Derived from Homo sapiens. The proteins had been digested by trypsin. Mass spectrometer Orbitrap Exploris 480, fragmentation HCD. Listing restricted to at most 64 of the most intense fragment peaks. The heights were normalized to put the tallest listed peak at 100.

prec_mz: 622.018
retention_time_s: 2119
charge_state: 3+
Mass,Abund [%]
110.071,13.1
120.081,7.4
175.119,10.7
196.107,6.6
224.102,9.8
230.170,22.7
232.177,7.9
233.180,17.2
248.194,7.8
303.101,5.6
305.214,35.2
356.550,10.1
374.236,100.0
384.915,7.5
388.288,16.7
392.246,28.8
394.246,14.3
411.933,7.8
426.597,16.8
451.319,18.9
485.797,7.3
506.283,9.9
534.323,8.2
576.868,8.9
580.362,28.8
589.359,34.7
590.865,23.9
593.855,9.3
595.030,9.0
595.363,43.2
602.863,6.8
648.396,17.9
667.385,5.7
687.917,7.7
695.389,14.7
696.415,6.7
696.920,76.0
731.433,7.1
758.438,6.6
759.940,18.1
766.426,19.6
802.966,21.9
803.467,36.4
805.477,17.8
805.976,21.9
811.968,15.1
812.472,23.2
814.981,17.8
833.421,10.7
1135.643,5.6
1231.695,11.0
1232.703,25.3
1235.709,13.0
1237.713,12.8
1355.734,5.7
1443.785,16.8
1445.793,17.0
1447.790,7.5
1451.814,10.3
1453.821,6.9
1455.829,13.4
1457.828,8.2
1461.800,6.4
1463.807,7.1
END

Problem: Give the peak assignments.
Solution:
305.214 → cleaved tag
451.319 → y1
580.362 → y2
589.359 → precursor-H3PO4^3+
590.865 → y5-H2O^2+
593.855 → b6-H3PO4^2+
648.396 → y6^2+
687.917 → y7-H2O^2+
695.389 → y3
696.920 → y7^2+
766.426 → y4

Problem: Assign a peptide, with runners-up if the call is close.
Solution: [+304.2071]-S[+79.9663]PPK[+304.2071]ADEK[+304.2071]
Probability: 99%

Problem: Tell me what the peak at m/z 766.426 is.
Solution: m/z 766.426 is due to y4, that is, the last 4 residues (ADEK), charge 1+.

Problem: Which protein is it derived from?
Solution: Peptidyl-prolyl cis-trans isomerase G (PPIG, Q13427), residues 290 to 297.

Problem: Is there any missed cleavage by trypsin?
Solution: Yes, 1; the enzyme did not cut after K4.